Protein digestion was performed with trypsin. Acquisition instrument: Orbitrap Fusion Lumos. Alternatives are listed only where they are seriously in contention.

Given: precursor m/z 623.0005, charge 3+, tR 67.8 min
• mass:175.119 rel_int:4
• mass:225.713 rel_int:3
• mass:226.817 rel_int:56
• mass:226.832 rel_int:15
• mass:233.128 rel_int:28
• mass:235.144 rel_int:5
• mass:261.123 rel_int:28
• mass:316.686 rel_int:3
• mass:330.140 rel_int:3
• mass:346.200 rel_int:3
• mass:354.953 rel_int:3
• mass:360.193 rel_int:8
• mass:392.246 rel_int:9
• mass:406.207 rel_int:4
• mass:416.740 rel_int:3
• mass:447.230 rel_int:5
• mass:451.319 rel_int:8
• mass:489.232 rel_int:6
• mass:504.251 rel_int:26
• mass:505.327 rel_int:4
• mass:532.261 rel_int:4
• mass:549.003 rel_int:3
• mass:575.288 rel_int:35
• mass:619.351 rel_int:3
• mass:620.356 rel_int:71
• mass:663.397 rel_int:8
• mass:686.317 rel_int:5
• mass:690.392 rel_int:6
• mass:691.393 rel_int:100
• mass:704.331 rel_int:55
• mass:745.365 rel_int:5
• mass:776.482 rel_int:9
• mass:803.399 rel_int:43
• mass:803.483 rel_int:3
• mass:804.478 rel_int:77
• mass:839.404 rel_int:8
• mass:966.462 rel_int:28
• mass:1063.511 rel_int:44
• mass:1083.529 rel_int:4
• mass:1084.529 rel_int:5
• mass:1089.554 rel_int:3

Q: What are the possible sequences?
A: [+304.2071]-SIDALPYVEAGSNAR
Match confidence: 0.99
Alternative assignments: none

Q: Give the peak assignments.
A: y1 (175.119) | int PY-CO (233.128) | int PY (261.123) | int AGSN (330.140) | int PYV (360.193) | b1 (392.246) | y4 (447.230) | int PYVE (489.232) | y5 (504.251) | b2 (505.327) | y10^2 (532.261) | y6 (575.288) | b3 (620.356) | a4 (663.397) | y7-H2O (686.317) | b4 (691.393) | y7 (704.331) | a5 (776.482) | y8 (803.399) | b5 (804.478) | y9 (966.462) | y10 (1063.511)

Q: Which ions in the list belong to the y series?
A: y1, y4, y5, y6, y7, y8, y9 and y10.